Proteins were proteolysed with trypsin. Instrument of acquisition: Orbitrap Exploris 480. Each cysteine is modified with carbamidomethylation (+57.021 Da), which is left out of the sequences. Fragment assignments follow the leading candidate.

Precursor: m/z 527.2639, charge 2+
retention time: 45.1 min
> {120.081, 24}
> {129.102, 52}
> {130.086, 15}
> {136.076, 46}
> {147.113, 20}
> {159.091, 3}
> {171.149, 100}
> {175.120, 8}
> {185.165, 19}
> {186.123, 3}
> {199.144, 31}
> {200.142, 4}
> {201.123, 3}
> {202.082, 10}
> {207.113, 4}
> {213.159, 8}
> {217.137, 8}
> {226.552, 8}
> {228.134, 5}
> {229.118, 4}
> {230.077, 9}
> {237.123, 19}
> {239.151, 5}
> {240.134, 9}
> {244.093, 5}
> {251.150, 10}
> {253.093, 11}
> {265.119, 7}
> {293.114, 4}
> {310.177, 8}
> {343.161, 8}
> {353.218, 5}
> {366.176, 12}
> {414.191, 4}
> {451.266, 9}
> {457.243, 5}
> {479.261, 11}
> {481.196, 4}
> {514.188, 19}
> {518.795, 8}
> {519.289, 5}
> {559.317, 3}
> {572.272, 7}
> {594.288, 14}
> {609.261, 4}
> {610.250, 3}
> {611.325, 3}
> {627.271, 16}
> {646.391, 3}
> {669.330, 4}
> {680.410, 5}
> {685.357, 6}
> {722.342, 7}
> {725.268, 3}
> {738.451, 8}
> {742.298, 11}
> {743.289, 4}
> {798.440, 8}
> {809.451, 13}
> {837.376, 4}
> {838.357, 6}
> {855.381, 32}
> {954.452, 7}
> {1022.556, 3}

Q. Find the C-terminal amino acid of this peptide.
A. Aspartate (D)

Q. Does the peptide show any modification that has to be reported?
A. None.

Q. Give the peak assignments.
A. 514.188: y4, 627.271: y5, 742.298: y6, 855.381: y7, 954.452: y8, 199.144: b2, 244.093: y2-18, 609.261: y5-18, 610.250: y5-17, 725.268: y6-17, 837.376: y7-18, 838.357: y7-17, 171.149: a2, 366.176: DLH internal, 479.261: LDLH internal

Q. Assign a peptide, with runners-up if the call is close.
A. VVLDLHDQD
Estimated confidence: 0.99
Could also be: none

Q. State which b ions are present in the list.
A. b2.

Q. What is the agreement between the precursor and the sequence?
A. The error is -0.6 ppm relative to the theoretical m/z of 527.2642.

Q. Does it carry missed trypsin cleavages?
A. No site was missed.